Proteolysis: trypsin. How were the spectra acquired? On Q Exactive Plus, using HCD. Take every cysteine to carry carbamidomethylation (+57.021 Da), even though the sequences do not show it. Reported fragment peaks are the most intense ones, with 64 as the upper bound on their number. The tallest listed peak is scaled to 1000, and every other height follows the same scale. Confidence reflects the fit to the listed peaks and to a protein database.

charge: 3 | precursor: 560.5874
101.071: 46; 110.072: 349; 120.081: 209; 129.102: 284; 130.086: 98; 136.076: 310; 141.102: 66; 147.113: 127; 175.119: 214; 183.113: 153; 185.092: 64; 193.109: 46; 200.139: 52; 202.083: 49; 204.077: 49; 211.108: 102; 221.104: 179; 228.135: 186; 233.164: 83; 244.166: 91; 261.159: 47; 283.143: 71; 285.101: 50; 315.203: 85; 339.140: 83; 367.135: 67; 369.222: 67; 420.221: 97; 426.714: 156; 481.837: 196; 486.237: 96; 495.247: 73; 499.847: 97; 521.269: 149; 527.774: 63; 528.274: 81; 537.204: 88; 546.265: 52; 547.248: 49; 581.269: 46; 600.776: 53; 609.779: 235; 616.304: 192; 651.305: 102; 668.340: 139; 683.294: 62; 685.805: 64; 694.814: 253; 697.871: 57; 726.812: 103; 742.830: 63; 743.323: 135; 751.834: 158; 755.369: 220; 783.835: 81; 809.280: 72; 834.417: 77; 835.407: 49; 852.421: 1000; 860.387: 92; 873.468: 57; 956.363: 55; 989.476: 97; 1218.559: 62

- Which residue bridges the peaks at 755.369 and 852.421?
  The residue mass of proline (P) is 97.053, which matches the gap of 97.052.

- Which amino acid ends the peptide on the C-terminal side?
  Arginine (R)

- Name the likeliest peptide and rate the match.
  INSM(+15.99)GGDHPSFTSGTR (99%)

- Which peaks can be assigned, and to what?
  - y8, 852.42
- imm H, 110.07
- y14-CH4SO^2, 694.81
- y12^2, 609.78
- y7, 755.37
- y1, 175.12
- imm F, 120.08
- b2, 228.14
- y15-CH4SO^2, 751.83
- y8^2, 426.71
- y5, 521.27
- y6, 668.34
- y14^2, 726.81
- y6-NH3, 651.31
- b2-NH3, 211.11
- y9, 989.48
- y4, 420.22
- y9-H2O^2, 486.24
- y15^2, 783.84
- y8-H2O, 834.42
- y9^2, 495.25
- GGDH internal, 367.14
- PS internal, 185.09
- y12, 1218.56
- y13^2, 683.29
- y12-H2O^2, 600.78
- a2, 200.14
- NS internal, 202.08
- y11^2, 581.27

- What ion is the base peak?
  m/z 852.421 is identified as y8, representing the last 8 residues (PSFTSGTR), charge 1+.

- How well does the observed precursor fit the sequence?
  The theoretical m/z is 560.5863, which gives an error of +2.0 ppm.